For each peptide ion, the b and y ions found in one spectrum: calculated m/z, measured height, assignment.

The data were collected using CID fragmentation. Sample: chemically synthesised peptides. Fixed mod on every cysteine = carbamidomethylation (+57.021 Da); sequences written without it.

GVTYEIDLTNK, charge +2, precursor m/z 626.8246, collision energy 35
258.145 11 b3
261.156 11 y2
362.203 24 y3
416.724 3 y7(2+)
421.208 3 b4
475.287 16 y4
498.256 5 y8(2+)
548.780 100 y9(2+)
550.251 21 b5
590.314 53 y5
598.314 11 y10(2+)
663.335 32 b6
703.398 37 y6
778.362 8 b7
832.441 39 y7
891.446 18 b8
992.494 11 b9
995.504 26 y8
1096.552 18 y9

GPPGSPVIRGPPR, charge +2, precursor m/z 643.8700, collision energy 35
252.134 14 b3
272.172 6 y2
309.156 11 b4
369.224 29 y3
396.188 26 b5
397.753 3 y7(2+)
426.246 100 y4
431.251 3 b9(2+)
446.280 29 y8(2+)
459.761 6 b10(2+)
489.796 23 y9(2+)
508.288 9 b11(2+)
518.307 17 y10(2+)
556.814 11 b12(2+)
566.833 66 y11(2+)
582.347 23 y5
592.309 17 b7
615.359 71 y12(2+)
695.431 9 y6
705.393 11 b8
794.500 6 y7
861.494 57 b9
891.552 34 y8
918.516 43 b10
978.584 6 y9
1015.568 6 b11
1035.606 43 y10
1112.621 26 b12
1132.659 31 y11

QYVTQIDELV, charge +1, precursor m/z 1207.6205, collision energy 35
391.198 1 b3
475.240 7 y4
492.245 1 b4
588.324 2 y5
620.304 5 b5
716.383 54 y6
733.388 12 b6
817.430 7 y7
848.415 11 b7
916.499 4 y8
977.457 35 b8
1090.542 100 b9

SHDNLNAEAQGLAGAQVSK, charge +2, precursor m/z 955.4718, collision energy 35
333.213 10 y3
340.125 10 b3
454.168 10 b4
461.272 17 y4
479.769 1 y10(2+)
515.288 2 y11(2+)
532.309 11 y5
540.739 3 b10(2+)
567.252 28 b5
569.250 2 b11(2+)
579.809 1 y12(2+)
589.330 56 y6
615.328 2 y13(2+)
625.792 2 b12(2+)
660.367 69 y7
661.310 9 b13(2+)
672.349 4 y14(2+)
681.295 31 b6
689.821 2 b14(2+)
725.339 5 b15(2+)
728.891 2 y15(2+)
752.332 38 b7
773.452 16 y8
789.369 5 b16(2+)
830.473 97 y9
838.903 11 b17(2+)
843.426 3 y17(2+)
881.375 67 b8
882.419 15 b18(2+)
911.956 31 y18(2+)
958.532 2 y10
1029.569 100 y11
1080.470 68 b10
1137.492 19 b11
1158.611 65 y12
1229.648 65 y13
1250.576 76 b12
1321.613 65 b13
1343.691 78 y14
1378.635 15 b14
1449.672 34 b15
1456.775 20 y15
1570.818 35 y16
1577.730 21 b16
1676.799 28 b17
1685.845 49 y17
1763.831 1 b18

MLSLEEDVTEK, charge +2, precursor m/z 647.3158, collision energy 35
245.132 17 b2
276.155 2 y2
332.164 8 b3
377.203 11 y3
425.195 1 y7(2+)
445.248 3 b4
476.271 4 y4
525.253 6 y9(2+)
574.291 7 b5
581.796 7 y10(2+)
591.298 9 y5
703.333 3 b6
720.341 26 y6
818.360 3 b7
849.384 44 y7
917.428 6 b8
962.468 19 y8
1018.476 2 b9
1049.500 100 y9
1147.519 1 b10
1162.584 5 y10

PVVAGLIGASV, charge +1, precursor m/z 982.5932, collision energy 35
296.197 3 b3
367.234 4 b4
424.255 9 b5
446.261 2 y5
537.340 51 b6
559.345 2 y6
616.366 6 y7
650.424 66 b7
687.404 11 y8
707.445 23 b8
778.482 82 b9
786.472 5 y9
865.514 100 b10
885.540 2 y10

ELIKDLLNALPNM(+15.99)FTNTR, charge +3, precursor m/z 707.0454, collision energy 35
243.134 3 b2
276.167 1 y2
356.218 2 b3
390.210 3 y3
470.279 3 b8(2+)
484.313 1 b4
491.257 5 y4
498.732 100 y8(2+)
505.798 28 b9(2+)
555.274 12 y9(2+)
562.340 27 b10(2+)
590.793 2 y10(2+)
610.866 2 b11(2+)
638.326 4 y5
647.814 3 y11(2+)
741.405 3 b13(2+)
785.361 3 y6
825.508 2 b7
865.463 2 b15(2+)
882.459 2 y15(2+)
899.404 3 y7
922.485 3 b16(2+)
939.001 2 y16(2+)
939.551 3 b8
996.457 95 y8
1010.588 31 b9
1109.541 2 y9
1123.672 30 b10

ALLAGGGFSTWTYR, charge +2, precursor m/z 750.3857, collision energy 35
298.213 20 b3
338.182 17 y2
369.250 13 b4
426.271 9 b5
439.230 28 y3
483.293 9 b6
540.314 10 b7
566.265 6 y10(2+)
601.783 20 y11(2+)
625.309 33 y4
658.325 91 y12(2+)
687.382 33 b8
714.867 4 y13(2+)
726.357 28 y5
774.414 8 b9
813.389 74 y6
875.462 9 b10
960.457 31 y7
1017.479 34 y8
1061.542 12 b11
1074.500 50 y9
1131.522 100 y10
1162.589 9 b12
1202.559 44 y11
1315.643 5 y12
1325.652 4 b13

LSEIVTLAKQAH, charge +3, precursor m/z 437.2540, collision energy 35
156.077 5 y1
201.123 16 b2
330.166 3 b3
334.198 4 y6(2+)
384.722 7 y7(2+)
483.267 2 y4
490.798 19 y9(2+)
542.318 2 b5
554.305 3 y5
555.319 100 y10(2+)
598.835 61 y11(2+)
667.389 2 y6
768.436 1 y7

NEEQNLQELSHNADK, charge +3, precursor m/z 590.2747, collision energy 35
244.093 6 b2
373.135 3 b3
457.222 2 y8(2+)
521.252 5 y9(2+)
584.279 1 y5
634.815 12 y11(2+)
671.311 1 y6
698.844 23 y12(2+)
754.342 15 b13(2+)
763.366 100 y13(2+)
811.856 2 b14(2+)
827.887 5 y14(2+)